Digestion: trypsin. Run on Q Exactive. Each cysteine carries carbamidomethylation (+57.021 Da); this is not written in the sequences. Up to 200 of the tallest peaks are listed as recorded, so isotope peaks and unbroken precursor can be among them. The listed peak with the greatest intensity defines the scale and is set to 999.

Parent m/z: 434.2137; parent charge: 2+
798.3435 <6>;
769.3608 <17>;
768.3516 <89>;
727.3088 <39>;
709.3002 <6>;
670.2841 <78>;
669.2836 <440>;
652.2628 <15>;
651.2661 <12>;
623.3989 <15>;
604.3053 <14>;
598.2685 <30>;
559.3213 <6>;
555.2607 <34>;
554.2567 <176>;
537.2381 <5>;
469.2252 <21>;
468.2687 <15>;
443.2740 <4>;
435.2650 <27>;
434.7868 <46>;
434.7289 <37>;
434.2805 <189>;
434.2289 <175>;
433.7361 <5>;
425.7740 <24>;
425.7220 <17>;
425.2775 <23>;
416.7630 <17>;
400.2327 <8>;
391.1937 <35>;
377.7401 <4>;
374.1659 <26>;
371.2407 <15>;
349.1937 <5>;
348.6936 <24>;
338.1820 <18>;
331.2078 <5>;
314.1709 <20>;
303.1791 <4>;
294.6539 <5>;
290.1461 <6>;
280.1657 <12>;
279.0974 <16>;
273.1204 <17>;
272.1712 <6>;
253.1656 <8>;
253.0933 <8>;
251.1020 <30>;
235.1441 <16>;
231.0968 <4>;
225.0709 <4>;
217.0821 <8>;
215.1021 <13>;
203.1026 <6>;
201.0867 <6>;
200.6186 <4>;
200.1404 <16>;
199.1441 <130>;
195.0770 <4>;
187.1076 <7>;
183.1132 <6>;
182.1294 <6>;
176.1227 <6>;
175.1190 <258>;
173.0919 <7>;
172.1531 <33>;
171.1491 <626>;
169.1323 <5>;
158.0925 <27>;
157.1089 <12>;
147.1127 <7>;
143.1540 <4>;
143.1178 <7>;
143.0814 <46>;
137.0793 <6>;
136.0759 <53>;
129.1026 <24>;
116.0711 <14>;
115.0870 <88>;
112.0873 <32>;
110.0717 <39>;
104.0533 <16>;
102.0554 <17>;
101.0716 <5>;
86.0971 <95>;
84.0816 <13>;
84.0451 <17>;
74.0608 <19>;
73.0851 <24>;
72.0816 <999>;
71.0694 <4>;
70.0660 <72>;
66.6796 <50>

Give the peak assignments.
175.1190: y1 +R
290.1461: y2 +D
391.1937: y3 +T
554.2567: y4 +Y
669.2836: y5 +D
768.3516: y6 +V
199.1441: b2 +VV
314.1709: b3 +D
157.1089: y1-H2O
158.0925: y1-NH3
273.1204: y2-NH3
374.1659: y3-NH3
652.2628: y5-NH3
171.1491: a2
187.1076: int. VD-CO
215.1021: int. VD
217.0821: int. TD
251.1020: int. DY-CO
279.0974: int. DY
72.0816: imm V
74.0608: imm T
112.0873: imm R-NH3
136.0759: imm Y
73.0851: imm V 13C
137.0793: imm Y 13C
172.1531: a2 13C
176.1227: y1 13C
555.2607: y4 13C
670.2841: y5 13C
769.3608: y6 13C

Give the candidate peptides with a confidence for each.
VVDYTDR
How sure: firm
Looks chimeric with: AAEEMYR [z=2] - b2 143.0814, y2 338.1820, y3 469.2252, y4 598.2685, y5 727.3088, y6 798.3435